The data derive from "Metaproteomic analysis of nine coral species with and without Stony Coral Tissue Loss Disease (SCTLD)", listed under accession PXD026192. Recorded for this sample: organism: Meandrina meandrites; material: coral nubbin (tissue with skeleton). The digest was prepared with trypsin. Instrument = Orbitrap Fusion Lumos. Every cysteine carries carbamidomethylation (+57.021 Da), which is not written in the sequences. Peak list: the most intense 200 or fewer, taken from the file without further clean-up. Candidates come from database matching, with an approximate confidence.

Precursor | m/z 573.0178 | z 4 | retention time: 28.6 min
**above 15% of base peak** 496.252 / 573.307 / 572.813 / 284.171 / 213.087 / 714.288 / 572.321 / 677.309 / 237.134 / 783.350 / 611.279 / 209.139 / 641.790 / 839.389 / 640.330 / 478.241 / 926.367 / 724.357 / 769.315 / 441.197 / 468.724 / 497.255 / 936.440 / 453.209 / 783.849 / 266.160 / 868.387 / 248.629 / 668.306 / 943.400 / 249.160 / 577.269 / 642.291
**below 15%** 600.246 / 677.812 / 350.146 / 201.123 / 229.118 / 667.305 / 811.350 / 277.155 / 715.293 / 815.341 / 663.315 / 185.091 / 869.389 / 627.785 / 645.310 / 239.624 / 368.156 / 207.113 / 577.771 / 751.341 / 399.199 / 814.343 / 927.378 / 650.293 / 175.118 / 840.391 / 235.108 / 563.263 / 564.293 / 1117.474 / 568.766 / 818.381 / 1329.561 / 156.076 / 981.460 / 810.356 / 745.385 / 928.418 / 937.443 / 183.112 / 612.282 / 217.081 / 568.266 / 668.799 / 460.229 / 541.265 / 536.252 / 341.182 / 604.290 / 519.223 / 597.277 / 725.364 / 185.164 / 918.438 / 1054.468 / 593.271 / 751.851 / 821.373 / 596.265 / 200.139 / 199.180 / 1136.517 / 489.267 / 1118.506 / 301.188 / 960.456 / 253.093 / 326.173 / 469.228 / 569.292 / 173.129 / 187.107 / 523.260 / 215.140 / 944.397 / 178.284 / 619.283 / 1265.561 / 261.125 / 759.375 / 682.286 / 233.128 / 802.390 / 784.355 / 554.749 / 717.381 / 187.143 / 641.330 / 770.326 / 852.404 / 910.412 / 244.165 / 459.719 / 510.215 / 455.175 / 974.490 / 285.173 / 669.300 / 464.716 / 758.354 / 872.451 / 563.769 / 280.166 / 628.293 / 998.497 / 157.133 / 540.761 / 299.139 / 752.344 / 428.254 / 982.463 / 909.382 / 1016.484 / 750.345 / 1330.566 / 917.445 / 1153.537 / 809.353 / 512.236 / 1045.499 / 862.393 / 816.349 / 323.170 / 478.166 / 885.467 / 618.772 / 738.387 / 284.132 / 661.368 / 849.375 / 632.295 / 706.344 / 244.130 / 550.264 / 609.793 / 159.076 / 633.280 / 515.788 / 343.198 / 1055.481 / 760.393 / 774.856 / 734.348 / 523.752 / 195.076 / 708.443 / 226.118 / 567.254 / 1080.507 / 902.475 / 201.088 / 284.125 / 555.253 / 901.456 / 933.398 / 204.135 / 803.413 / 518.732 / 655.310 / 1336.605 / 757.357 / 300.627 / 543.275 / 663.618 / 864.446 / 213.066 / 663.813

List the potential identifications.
{"HVTDM[Oxidation]NPDKVEAPDLDPDHK": "99%"}

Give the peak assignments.
173.129 int. VT-CO; 183.112 int. VT-H2O; 185.091 int. PD-CO; 201.088 int. EA; 201.123 int. VT; 209.139 a2; 213.087 int. PD; 217.081 int. TD; 229.118 int. VE; 237.134 b2; 239.624 y4-H2O++; 244.130 int. DK; 248.629 y4++; 253.093 int. DH; 266.160 y2-H2O; 284.125 int. APD; 284.171 y2; 285.173 y2 iso1; 300.627 b5++; 326.173 int. PDL; 341.182 int. PDK; 343.198 int. DKV; 350.146 int. PDH; 399.199 y3; 441.197 int. PDLD; 453.209 b4; 455.175 b8-NH3++; 459.719 y8-H2O++; 468.724 y8++; 469.228 y8++ iso1; 478.241 y4-H2O; 496.252 y4; 497.255 y4 iso1; 518.732 b9-H2O++; 519.223 b9-NH3++; 568.266 b10-H2O++; 568.766 y10++; 569.292 int. PDKVE; 577.269 b10++; 577.771 b10++ iso1; 593.271 y5-H2O; 600.246 b5; 611.279 y5; 612.282 y5 iso1; 633.280 b11-NH3++; 640.330 int. PDKVEA; 641.330 int. PDKVEA iso1; 641.790 b11++; 642.291 b11++ iso1; 650.293 b6-CH4SO; 668.306 b12-H2O++; 668.799 b12-NH3++; 669.300 b12-NH3++ iso1; 677.309 b12++; 677.812 b12++ iso1; 714.288 b6; 715.293 b6 iso1; 724.357 y6; 725.364 y6 iso1; 783.350 b14++; 783.849 b14++ iso1; 784.355 b14++ iso2; 821.373 y7-H2O; 839.389 y7; 840.391 y7 iso1; 910.412 y16-NH3++; 918.438 y8-H2O; 926.367 b8; 927.378 b8 iso1; 936.440 y8; 937.443 y8 iso1; 1054.468 b9; 1055.481 b9 iso1; 1118.506 y10-H2O; 1136.517 y10; 1153.537 b10